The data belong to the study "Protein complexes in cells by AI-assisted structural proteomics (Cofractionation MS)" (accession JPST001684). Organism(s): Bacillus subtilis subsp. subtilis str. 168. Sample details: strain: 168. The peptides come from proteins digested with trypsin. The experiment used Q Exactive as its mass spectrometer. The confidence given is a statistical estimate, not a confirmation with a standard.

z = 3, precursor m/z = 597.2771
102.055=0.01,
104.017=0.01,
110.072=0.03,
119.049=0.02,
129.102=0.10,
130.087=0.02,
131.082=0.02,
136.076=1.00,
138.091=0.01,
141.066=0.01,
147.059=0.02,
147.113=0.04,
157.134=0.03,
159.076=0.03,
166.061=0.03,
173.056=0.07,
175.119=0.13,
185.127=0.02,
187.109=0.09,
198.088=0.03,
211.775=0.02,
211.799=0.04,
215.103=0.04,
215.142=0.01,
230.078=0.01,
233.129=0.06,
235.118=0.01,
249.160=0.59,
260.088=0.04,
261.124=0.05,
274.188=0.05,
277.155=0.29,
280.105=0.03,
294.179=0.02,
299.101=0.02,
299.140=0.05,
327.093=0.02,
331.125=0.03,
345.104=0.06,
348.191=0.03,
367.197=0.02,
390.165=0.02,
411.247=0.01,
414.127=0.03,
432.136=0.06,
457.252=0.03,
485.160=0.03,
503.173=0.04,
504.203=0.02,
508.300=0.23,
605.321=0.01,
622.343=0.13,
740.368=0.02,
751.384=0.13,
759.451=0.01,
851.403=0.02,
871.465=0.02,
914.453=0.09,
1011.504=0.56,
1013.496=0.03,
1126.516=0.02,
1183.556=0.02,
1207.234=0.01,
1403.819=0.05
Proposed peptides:
1. YLASGDGDPYENPHVR	0.99
Calculated monoisotopic mass: 1788.8067 Da; Precursor error: +1.5 ppm; Bonds covered: 11 of 15; From protein: Coproheme decarboxylase (chdC, P39645); Neutral mass: 1788.809 Da; Specificity: one end was not made by the enzyme; Order taken from the database: Y1-L2, S4-D6, G7-D8
Fragment ions: 102.055 imm(E); 110.072 imm(H); 131.082 int AS-CO; 136.076 imm(Y); 141.066 int AS-H2O; 157.134 int LA-CO; 159.076 int AS; 173.056 int GD; 175.119 y1; 185.127 int LA; 230.078 int GDG; 233.129 int PY-CO; 235.118 int PH; 249.160 a2; 260.088 int SGD; 261.124 int PY; 274.188 y2; 277.155 b2; 331.125 int ASGD; 345.104 int GDGD; 348.191 b3; 390.165 int PYE; 411.247 y3; 508.300 y4; 605.321 y5-NH3; 622.343 y5; 751.384 y6; 914.453 y7; 1011.504 y8; 1183.556 y10